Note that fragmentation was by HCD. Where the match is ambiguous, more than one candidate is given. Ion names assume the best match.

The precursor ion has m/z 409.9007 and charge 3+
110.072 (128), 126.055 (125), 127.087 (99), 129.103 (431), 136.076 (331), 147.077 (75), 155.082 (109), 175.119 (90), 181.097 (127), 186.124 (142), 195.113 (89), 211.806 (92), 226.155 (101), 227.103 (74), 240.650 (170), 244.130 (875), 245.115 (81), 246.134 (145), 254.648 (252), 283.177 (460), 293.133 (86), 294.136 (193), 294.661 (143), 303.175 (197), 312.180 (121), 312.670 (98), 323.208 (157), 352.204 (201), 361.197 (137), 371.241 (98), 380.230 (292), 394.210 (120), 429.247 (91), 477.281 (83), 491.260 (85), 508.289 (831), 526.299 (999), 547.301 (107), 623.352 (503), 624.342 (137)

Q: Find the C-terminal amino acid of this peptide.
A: Glutamine, written Q.

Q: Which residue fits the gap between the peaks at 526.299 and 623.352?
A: Measured gap 97.053 versus residue mass 97.053: a match to proline (P).

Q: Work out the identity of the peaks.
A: internal GP-CO 127.09, y1 147.08, internal GP 155.08, internal GK 186.12, internal PP 195.11, b2 226.16, y2-NH3 227.10, y2 244.13, b5-NH3(2+) 246.13, b5(2+) 254.65, internal PGK 283.18, b6-NH3(2+) 294.66, b6(2+) 303.18, y6(2+) 312.18, internal PPGK 380.23, b4-NH3 394.21, y4 429.25, internal PPPGK 477.28, b5-NH3 491.26, b5 508.29, y5 526.30, y6 623.35

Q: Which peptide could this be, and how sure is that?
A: KPQGPPPPGKPQ
Posterior probability: 99%
Not ruled out: -

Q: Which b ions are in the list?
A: b2, b5 and b6.

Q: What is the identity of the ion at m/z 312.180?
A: The ion observed at m/z 312.180 is y6(2+). It represents the last 6 residues (PPGKPQ), charge 2+.

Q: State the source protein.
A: Basic salivary proline-rich protein 2 (PRB2, P02812), residues 88 to 99 (shared; other genes: 2).

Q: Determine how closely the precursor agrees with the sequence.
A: That is an error of +2.5 ppm, since the calculated m/z is 409.8997.